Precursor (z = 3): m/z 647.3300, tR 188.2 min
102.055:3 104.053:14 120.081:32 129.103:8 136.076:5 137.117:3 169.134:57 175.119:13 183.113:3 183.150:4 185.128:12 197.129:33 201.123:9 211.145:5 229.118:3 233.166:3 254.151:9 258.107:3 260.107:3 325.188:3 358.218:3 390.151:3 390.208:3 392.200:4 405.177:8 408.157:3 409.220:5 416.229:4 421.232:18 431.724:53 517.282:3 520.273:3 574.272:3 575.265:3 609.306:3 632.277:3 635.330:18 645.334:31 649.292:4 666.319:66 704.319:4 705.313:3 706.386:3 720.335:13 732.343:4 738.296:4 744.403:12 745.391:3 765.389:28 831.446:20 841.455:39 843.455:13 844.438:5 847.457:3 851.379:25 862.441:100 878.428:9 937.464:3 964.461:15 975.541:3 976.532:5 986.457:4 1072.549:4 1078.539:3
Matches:
1. LAMQEFMILPVGAESFR via the M+1 peak [90%]
Modified residues: none
Formula: C88H139N21O24S2
Protein match: Gamma-enolase (ENO2, P09104)
Protein's organism: Homo sapiens
Peak labels: 102.055 [immonium E], 104.053 [immonium M], 120.081 [immonium F], 169.134 [internal PV-CO], 175.119 [y1], 183.150 [internal LP-CO], 185.128 [b2], 197.129 [internal PV], 211.145 [internal LP], 254.151 [internal PVG], 258.107 [internal QE], 260.107 [internal MQ], 325.188 [internal PVGA], 358.218 [internal MIL], 390.151 [internal EFM-H2O], 392.200 [internal FMI], 405.177 [internal QEF], 408.157 [internal EFM], 409.220 [y3], 431.724 [y8^2+], 609.306 [y5], 649.292 [y6-NH3], 666.319 [y6], 720.335 [b6], 765.389 [y7], 844.438 [y8-H2O], 851.379 [b7], 862.441 [y8], 964.461 [b8]

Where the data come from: In terms of species, the sample is from Homo sapiens. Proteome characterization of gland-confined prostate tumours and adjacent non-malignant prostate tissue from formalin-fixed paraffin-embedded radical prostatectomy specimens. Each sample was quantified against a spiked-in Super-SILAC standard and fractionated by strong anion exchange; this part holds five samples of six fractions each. Experimental condition: material: prostate tissue, formalin-fixed paraffin-embedded; method: Super-SILAC spike-in standard, SAX fractionation, Q Exactive; extract: whole cell protein extract, FASP digest. Enzymatic digestion was performed using trypsin. These are HCD spectra.